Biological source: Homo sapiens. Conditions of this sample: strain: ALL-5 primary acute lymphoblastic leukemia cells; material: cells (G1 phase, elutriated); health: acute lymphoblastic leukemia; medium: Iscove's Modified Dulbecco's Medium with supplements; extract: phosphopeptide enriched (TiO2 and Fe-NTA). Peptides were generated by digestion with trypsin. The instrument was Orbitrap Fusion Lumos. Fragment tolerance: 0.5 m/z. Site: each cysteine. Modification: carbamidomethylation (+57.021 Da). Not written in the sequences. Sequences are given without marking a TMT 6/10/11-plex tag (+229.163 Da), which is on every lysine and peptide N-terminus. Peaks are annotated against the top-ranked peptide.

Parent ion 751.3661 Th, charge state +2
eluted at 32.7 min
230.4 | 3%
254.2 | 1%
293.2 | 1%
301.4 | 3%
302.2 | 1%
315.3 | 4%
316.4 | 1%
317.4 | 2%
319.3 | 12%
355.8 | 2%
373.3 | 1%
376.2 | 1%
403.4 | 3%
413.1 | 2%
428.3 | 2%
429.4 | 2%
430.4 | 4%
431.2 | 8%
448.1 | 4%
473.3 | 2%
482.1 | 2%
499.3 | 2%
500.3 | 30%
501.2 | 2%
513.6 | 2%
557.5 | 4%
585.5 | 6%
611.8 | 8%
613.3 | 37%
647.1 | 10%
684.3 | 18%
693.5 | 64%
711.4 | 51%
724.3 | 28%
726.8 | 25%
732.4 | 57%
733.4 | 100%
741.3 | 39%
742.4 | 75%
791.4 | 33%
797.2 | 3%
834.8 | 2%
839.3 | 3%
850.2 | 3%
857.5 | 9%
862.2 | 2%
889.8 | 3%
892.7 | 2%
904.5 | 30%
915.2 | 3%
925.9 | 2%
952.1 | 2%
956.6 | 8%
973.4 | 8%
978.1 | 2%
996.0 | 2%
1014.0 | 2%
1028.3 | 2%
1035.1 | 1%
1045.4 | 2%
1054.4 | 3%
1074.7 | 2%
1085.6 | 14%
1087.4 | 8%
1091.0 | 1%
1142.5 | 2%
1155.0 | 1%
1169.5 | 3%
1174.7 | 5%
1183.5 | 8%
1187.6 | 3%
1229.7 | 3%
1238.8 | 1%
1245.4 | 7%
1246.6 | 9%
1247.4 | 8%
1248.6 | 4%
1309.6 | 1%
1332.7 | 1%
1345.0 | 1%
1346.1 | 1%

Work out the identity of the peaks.
m/z 319.3: y3 +GSR
m/z 448.1: y4 +E
m/z 791.4: y7 +PFV
m/z 904.5: y8 +L
m/z 317.4: b1 +S
m/z 431.2: b2 +N
m/z 711.4: b4 +S[Phospho]L
m/z 1183.5: b8
m/z 973.4: y9-H3PO4
m/z 1087.4: y10-H3PO4
m/z 500.3: b3-H3PO4
m/z 613.3: b4-H3PO4
m/z 693.5: b4-H2O
m/z 857.5: b6-H3PO4
m/z 956.6: b7-H3PO4
m/z 1085.6: b8-H3PO4
m/z 1142.5: b9-H3PO4
m/z 1229.7: b10-H3PO4
m/z 403.4: a2
m/z 742.4: precursor-H2O^2
m/z 501.2: b3-H3PO4 13C

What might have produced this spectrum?
SNS[Phospho]LPFVEGSR
Conf.: 95%

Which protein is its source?
Zinc finger protein 831 (ZNF831, Q5JPB2), residues 504 to 514.

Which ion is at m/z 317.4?
m/z 317.4 represents b1, namely the first residue (S), charge 1+.